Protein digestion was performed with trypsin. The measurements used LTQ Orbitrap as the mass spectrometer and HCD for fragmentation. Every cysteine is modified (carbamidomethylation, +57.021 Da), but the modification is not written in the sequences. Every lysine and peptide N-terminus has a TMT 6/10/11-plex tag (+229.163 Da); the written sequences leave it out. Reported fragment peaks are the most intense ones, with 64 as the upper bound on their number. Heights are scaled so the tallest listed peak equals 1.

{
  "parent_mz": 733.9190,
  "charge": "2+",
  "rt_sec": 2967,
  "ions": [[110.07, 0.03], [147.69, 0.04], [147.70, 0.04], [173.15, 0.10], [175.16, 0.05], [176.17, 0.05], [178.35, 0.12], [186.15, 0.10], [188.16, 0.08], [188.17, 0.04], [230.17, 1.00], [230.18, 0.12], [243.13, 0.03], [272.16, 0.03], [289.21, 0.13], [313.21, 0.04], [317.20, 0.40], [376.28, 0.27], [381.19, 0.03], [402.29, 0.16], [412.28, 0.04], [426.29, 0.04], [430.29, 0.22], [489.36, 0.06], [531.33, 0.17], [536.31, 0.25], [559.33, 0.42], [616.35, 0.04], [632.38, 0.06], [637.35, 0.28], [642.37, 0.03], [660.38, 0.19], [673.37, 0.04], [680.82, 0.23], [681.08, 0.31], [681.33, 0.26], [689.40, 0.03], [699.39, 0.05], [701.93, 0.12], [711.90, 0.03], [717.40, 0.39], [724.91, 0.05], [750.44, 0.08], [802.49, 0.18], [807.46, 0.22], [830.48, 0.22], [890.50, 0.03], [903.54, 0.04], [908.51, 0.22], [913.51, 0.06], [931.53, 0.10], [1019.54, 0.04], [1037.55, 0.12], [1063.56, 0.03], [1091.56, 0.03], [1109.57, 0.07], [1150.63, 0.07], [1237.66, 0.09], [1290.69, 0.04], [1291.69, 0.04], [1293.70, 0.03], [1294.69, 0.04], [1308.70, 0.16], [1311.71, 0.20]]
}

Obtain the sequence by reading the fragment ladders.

The precursor ion (m/z 733.9190, charge 2+) has a neutral mass of 1465.823 Da.

y series from the C-terminal end, starting value H2O + H+ (19.018):
y1 376.28: +357.26 = K(+229.16)
y2 536.31: +160.03 = C(+57.02)
y3 637.35: +101.04 = T
y4 750.44: +113.09 = L/I
y5 807.46: +57.02 = G
y6 908.51: +101.05 = T
y7 1037.55: +129.04 = E
y8 1150.63: +113.08 = L/I
Last y ion to MH+: 316.20 = S with the terminal +229.16

The b ions, taken from the N-terminus, build up from a proton (1.007):
b1 317.20: +316.19 = S with the terminal +229.16
b2 430.29: +113.09 = L/I
b3 559.33: +129.04 = E
b4 660.38: +101.05 = T
b5 717.40: +57.02 = G
b6 830.48: +113.08 = L/I
b7 931.53: +101.05 = T
b8 1091.56: +160.03 = C(+57.02)
Whole peptide (MH+, less water) minus the last b ion: 357.26 = K(+229.16)

The matched peptide reads SLETGLTCK and has a calculated mass of 1465.822 Da. The mass differences alone cannot distinguish L from I.

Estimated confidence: firm, 99%
Interpreted peaks:
mz,ion
230.17,intact tag
243.13,int. LE
272.16,int. TGL
289.21,a1
317.20,b1
376.28,y1
402.29,a2
412.28,b2-18
430.29,b2
531.33,a3
536.31,y2
559.33,b3
632.38,a4
637.35,y3
642.37,b4-18
660.38,b4
689.40,a5
699.39,b5-18
717.40,b5
724.91,precursor-18(2+)
750.44,y4
802.49,a6
807.46,y5
830.48,b6
890.50,y6-18
903.54,a7
908.51,y6
913.51,b7-18
931.53,b7
1019.54,y7-18
1037.55,y7
1063.56,a8
1091.56,b8
1150.63,y8